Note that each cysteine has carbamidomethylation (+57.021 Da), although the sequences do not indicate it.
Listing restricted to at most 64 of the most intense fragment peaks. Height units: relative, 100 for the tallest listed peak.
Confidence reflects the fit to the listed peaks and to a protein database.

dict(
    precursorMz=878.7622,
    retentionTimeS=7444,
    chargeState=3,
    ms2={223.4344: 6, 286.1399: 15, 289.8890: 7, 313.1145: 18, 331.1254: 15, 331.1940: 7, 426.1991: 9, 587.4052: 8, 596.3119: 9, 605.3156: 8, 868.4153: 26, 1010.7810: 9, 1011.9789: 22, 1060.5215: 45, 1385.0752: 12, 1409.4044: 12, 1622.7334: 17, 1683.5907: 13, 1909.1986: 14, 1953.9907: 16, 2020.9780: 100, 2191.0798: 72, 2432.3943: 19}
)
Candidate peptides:
1. DAGSIAVGEVISAVDESVDATRCQGK - tentative
Fragment matches:
1622.7334	y15
868.4153	y16^2 +I
2020.9780	y19 +GEV
1060.5215	y20^2 +V
2191.0798	y21 +A
331.1254	b4
313.1145	b4-H2O
426.1991	b5-H2O
596.3119	b7-H2O
286.1399	int(VGE)

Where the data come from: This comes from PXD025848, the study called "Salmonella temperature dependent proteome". The origin of the sample is Salmonella enterica subsp. enterica serovar Typhimurium str. 14028S. Sample conditions: strain: 14028s (NCTC 12023); genotype: wild type; material: whole cell lysate; treatment: growth temperature 20 °C; medium: LB medium. For digestion, trypsin was used. Measurements were performed with Q Exactive as the instrument.